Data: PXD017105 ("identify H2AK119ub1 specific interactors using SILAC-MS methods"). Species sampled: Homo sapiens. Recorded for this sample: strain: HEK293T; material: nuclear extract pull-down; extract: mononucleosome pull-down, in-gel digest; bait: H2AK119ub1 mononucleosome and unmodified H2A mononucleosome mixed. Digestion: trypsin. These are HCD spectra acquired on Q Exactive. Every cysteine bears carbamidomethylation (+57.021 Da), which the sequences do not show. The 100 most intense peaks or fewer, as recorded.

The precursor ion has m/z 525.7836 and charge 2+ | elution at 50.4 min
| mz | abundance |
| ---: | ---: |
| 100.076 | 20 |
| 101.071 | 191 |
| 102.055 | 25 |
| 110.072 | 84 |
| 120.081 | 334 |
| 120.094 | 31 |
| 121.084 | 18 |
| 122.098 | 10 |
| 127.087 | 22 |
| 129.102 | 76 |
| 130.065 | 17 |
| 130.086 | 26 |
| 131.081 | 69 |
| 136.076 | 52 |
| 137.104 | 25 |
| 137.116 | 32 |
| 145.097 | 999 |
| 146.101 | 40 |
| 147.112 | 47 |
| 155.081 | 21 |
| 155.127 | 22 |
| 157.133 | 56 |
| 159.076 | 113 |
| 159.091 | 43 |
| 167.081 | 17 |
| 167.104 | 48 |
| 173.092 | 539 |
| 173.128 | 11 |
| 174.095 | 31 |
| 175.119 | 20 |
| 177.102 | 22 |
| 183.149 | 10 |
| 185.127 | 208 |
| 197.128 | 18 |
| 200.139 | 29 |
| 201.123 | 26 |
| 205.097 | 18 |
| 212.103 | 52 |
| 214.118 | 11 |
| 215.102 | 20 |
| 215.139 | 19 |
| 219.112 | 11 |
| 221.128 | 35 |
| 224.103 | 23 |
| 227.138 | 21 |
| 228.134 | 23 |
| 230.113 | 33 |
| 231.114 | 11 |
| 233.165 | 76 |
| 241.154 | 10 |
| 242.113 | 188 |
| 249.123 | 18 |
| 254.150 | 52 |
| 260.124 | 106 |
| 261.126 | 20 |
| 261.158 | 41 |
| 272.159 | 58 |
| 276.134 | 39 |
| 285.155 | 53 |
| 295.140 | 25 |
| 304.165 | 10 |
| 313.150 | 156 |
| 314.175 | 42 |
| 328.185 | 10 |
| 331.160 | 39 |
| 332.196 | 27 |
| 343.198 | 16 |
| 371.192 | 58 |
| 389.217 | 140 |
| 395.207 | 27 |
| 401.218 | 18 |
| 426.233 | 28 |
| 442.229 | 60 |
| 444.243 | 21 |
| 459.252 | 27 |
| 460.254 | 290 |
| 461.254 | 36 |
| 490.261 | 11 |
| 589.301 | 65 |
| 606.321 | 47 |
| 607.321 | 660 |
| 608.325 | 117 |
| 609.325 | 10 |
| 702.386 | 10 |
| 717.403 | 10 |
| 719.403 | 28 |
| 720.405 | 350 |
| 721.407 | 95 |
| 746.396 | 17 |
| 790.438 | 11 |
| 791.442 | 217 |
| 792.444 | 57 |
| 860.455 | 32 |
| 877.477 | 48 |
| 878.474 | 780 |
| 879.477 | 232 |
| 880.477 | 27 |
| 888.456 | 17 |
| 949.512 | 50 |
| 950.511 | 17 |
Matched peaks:
- y1 +R(+10), 185.127
- y2 +F, 332.196
- y3 +G, 389.217
- y4 +A, 460.254
- y5 +F, 607.321
- y5^2+, 304.165
- y6 +L, 720.405
- y7 +A, 791.442
- y8 +S, 878.474
- y9 +A, 949.512
- b2 +TA, 173.092
- b3 +S, 260.124
- b4 +A, 331.160
- b5 +L, 444.243
- b2-H2O, 155.081
- b3-H2O, 242.113
- b4-H2O, 313.150
- b5-H2O, 426.233
- a2, 145.097
- int. AS-CO, 131.081
- int. AS, 159.076
- int. GF-CO, 177.102
- int. GF, 205.097
- int. ASA-H2O, 212.103
- int. FA, 219.112
- int. ASA, 230.113
- int. LF-CO, 233.165
- int. SAL-H2O, 254.150
- int. LF, 261.158
- int. SAL, 272.159
- int. FAG, 276.134
- int. ASAL, 343.198
- imm. F, 120.081
- imm. F isotope, 121.084
- a2 isotope, 146.101
- b2 isotope, 174.095
- b3 isotope, 261.126
- y4 isotope, 461.254
- y5 isotope, 608.325
- y5 2nd isotope, 609.325
- y6 isotope, 721.407
- y7 isotope, 792.444
- y8 isotope, 879.477
- y8 2nd isotope, 880.477
- y9 isotope, 950.511
Best match: TASALFAGFR(+10)
ID confidence: 99%
Mods: a heavy SILAC label on R10
Theoretical neutral mass: 1049.5533 Da
Matched intensity: 79%
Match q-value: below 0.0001
Order taken from the database: none